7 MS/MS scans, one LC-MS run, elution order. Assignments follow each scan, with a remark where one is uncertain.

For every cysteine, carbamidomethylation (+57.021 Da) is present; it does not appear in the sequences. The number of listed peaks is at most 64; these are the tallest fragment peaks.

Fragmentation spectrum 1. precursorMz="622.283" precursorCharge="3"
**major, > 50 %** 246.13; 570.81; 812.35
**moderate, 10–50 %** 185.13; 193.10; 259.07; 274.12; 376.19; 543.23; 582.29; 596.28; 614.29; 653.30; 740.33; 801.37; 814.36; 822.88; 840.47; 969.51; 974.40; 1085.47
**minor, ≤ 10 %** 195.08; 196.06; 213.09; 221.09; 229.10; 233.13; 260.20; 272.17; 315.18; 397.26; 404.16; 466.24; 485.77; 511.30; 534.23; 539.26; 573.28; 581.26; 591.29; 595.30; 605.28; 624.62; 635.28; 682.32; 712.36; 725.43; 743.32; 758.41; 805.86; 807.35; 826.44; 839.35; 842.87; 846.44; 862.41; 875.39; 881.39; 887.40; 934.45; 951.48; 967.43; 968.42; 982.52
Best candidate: GYGGNRFESR[Deamidated]SGGYGGSR (prob. 85%); else anything else (prob. 15%)
Intensity explained: 23%
Neutral mass: 1863.827 Da
Matched peaks:
193.10 → a2
221.09 → b2
376.19 → y4
539.26 → y5
596.28 → y6
605.28 → b6
635.28 → b12(2+)
653.30 → y7
740.33 → y8
814.36 → y16-NH3(2+)
822.88 → y16(2+)
881.39 → b8
967.43 → y10-NH3
968.42 → b9

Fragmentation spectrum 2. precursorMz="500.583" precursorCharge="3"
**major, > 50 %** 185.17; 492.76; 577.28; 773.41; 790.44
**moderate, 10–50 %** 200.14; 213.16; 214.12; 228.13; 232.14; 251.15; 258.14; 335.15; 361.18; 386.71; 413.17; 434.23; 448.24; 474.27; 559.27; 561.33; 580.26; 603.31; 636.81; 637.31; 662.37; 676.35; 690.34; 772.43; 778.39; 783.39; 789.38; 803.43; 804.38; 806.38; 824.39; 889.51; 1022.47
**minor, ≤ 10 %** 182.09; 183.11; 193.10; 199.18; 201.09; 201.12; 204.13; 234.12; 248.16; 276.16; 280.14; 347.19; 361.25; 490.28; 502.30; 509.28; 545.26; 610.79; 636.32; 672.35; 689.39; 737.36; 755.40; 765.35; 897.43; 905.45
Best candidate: NIIHGSDSVE[Methyl]SAEK (prob. 90%)
Intensity explained: 28%
Neutral mass: 1498.727 Da
Matched peaks:
200.14 → a2
228.13 → b2
258.14 → y2-H2O
276.16 → y2
280.14 → y5-H2O(2+)
347.19 → y3
434.23 → y4
559.27 → y5-H2O
577.28 → y5
580.26 → y11(2+)
636.81 → y12(2+)
637.31 → y12(2+) 13C
676.35 → y6
737.36 → b7
806.38 → b8-H2O
824.39 → b8
905.45 → b9-H2O
1022.47 → y10

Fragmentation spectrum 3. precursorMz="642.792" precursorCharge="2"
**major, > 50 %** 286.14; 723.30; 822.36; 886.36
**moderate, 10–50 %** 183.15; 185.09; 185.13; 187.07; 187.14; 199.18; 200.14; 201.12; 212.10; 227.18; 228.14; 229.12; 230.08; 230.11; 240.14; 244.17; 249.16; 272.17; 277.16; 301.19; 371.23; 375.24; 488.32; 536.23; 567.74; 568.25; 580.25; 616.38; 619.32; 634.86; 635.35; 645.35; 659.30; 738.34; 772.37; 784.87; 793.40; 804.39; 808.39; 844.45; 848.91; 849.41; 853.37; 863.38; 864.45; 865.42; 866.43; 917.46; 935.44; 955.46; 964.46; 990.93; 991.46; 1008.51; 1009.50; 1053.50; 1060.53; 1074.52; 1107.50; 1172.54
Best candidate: LGDLYE[Methyl]EEM[Oxidation]R (prob. 35%); else anything else (prob. 65%)
Neutral mass: 1283.569 Da
Matched peaks:
286.14 → b3
580.25 → y4
659.30 → y5-CH4SO
723.30 → y5
822.36 → y6-CH4SO
886.36 → y6
1107.50 → y9-CH4SO

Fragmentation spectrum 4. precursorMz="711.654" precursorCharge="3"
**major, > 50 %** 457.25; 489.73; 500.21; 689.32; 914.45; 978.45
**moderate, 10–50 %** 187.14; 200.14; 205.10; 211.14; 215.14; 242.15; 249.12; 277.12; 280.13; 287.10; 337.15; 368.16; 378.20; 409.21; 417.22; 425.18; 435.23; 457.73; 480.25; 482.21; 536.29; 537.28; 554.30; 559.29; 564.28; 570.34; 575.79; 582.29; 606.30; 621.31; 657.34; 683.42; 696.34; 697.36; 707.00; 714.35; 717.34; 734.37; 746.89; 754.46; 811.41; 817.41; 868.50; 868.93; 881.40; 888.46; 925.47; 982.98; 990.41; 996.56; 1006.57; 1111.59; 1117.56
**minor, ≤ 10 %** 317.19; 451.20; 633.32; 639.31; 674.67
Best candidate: FETGDAGASATFPM[Oxidation]QCSALR (prob. 90%)
Intensity explained: 18%
Neutral mass: 2131.940 Da
Matched peaks:
249.12 → a2
277.12 → b2
457.73 → y8-CH4SO(2+)
489.73 → y8(2+)
606.30 → y5
734.37 → y6
881.40 → y7
914.45 → y8-CH4SO
978.45 → y8
990.41 → b11-H2O

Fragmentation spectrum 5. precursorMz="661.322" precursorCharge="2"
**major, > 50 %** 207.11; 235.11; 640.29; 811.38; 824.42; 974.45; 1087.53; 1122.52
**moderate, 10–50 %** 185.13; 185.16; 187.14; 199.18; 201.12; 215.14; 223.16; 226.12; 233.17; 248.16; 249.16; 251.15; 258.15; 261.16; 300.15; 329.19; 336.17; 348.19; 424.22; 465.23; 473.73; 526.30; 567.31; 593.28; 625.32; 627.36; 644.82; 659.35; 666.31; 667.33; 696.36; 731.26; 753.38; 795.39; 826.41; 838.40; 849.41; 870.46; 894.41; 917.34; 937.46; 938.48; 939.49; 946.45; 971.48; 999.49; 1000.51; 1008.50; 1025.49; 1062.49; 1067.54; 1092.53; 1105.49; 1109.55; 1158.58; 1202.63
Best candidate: YALYDASFE[Methyl]TK (prob. 85%); else anything else (prob. 15%)
Intensity explained: 28%
Neutral mass: 1320.629 Da
Matched peaks:
207.11 → a2
235.11 → b2
248.16 → y2
348.19 → b3
625.32 → y5
696.36 → y6
811.38 → y7
974.45 → y8
1087.53 → y9
1158.58 → y10

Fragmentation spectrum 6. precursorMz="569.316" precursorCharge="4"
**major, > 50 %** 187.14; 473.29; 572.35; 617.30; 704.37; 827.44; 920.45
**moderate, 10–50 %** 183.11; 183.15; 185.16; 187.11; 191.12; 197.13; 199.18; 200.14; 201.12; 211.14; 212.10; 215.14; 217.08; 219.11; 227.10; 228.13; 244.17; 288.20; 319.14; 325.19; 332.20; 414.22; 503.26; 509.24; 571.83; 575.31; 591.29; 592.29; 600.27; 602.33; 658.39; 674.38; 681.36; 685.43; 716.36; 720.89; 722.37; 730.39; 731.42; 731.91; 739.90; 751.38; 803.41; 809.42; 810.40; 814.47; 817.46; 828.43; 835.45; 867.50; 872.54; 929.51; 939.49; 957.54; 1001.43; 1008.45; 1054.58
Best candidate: LKAFLASPEYVNLPINGNGKQ with an M+1 precursor (prob. 90%)
Intensity explained: 20%
Neutral mass: 2273.235 Da (M+1 peak)
Matched peaks:
332.20 → y3
414.22 → y8(2+)
503.26 → y5
600.27 → y6-NH3
617.30 → y6
730.39 → y7
810.40 → y8-NH3
827.44 → y8
957.54 → b9
1054.58 → y10

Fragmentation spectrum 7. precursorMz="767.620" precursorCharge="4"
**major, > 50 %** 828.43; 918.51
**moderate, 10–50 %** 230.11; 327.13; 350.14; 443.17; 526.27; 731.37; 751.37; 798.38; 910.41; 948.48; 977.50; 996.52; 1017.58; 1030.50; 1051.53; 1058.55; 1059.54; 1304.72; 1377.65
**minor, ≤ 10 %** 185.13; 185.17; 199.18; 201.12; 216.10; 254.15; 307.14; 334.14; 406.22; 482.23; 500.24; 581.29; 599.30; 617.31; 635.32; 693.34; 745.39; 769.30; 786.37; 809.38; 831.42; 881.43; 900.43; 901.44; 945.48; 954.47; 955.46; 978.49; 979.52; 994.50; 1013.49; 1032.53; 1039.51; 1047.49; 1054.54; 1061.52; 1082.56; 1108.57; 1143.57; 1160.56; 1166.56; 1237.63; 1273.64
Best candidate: GTLQGLVSWGTFPCGQPNDPGVYTQVCK with an M+1 precursor (prob. 90%)
Intensity explained: 24%
Neutral mass: 3066.451 Da (M+1 peak)
Matched peaks:
254.15 → b3-H2O
307.14 → y2
327.13 → int PND
406.22 → y3
443.17 → int PCGQ
526.27 → y9(2+)
617.31 → y5-H2O
635.32 → y5
798.38 → y6
910.41 → y16(2+)
954.47 → y8
1051.53 → y9
1082.56 → b11-H2O
1166.56 → y10
1377.65 → y12

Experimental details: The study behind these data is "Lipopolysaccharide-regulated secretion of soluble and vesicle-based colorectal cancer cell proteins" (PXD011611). Source organism: Homo sapiens. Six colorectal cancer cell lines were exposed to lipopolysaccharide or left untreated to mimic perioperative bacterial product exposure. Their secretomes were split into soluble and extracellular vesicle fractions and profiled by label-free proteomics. Sample details: health: colorectal cancer. Digestion of the proteins employed trypsin. Mass spectrometer: Q Exactive. Fragmentation method: HCD.